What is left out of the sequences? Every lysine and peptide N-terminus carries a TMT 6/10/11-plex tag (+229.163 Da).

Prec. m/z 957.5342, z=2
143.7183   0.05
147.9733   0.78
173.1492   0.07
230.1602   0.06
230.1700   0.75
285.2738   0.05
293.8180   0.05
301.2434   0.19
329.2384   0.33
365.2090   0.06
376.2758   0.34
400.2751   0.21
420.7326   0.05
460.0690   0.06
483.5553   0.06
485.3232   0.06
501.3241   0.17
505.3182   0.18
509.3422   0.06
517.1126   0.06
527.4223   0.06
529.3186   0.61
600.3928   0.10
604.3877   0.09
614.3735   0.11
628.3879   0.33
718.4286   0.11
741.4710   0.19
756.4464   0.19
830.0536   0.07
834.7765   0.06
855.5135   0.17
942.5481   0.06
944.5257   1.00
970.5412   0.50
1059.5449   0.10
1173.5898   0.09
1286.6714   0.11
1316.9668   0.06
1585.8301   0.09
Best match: VAEVLNDPENVEK - 99%
Mods: only the fixed ones
Monoisotopic mass: 1913.0512 Da
Bonds covered: 11 of 12
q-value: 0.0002
Measured neutral mass: 1913.054 Da
Peaks accounted for: 376.28 = y1 | 505.32 = y2 | 604.39 = y3 | 718.43 = y4 | 944.53 = y6 | 1059.54 = y7 | 1173.59 = y8 | 1286.67 = y9 | 1585.83 = y12 | 329.24 = b1 | 400.28 = b2 | 529.32 = b3 | 628.39 = b4 | 741.47 = b5 | 855.51 = b6 | 970.54 = b7 | 301.24 = a1 | 501.32 = a3 | 600.39 = a4 | 942.55 = a7 | 230.17 = cleaved tag

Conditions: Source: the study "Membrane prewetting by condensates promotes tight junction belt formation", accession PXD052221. The analysed material came from Canis lupus familiaris. Sample conditions: strain: MDCK-II. Proteolytic enzyme: trypsin. Spectra were acquired on Orbitrap Fusion Lumos.